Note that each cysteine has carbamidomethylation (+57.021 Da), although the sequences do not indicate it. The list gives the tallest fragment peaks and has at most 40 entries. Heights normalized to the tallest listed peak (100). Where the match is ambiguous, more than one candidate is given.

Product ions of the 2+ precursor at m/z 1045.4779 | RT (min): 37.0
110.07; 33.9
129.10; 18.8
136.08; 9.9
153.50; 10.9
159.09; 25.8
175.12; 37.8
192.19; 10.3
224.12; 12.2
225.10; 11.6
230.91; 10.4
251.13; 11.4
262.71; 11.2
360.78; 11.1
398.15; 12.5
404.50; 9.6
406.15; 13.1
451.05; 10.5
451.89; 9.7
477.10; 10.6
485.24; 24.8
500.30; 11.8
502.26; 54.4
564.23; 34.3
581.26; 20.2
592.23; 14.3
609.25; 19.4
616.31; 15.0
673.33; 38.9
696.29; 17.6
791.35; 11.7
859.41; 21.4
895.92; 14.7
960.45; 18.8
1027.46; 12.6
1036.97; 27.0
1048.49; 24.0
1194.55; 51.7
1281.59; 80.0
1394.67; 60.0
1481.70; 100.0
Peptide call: WNNGHSLSFSTWGNPTER [very strong, 99%]
Modifications: none
Mass error: +0.5 ppm
Backbone bonds with an ion: 10 of 17
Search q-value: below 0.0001
Stretches of unproven order: W1-H5, F9-S10, P15-E17
Matched peaks:
y1 175.12
y4 502.26
y5 616.31
y6 673.33
y7 859.41
y8 960.45
y10 1194.55
y11 1281.59
y12 1394.67
y13 1481.70
b5 609.25
b6 696.29
y4-NH3 485.24
b3-NH3 398.15
b5-NH3 592.23
a5 581.26
p-NH3++ 1036.97
internal HS 225.10
imm. H 110.07
imm. W 159.09

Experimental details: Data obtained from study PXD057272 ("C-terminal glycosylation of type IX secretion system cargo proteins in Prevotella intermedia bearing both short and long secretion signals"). Origin (species): Prevotella intermedia ATCC 25611 = DSM 20706. The sample was digested using trypsin. Mass spectrometer used: Orbitrap Fusion Lumos.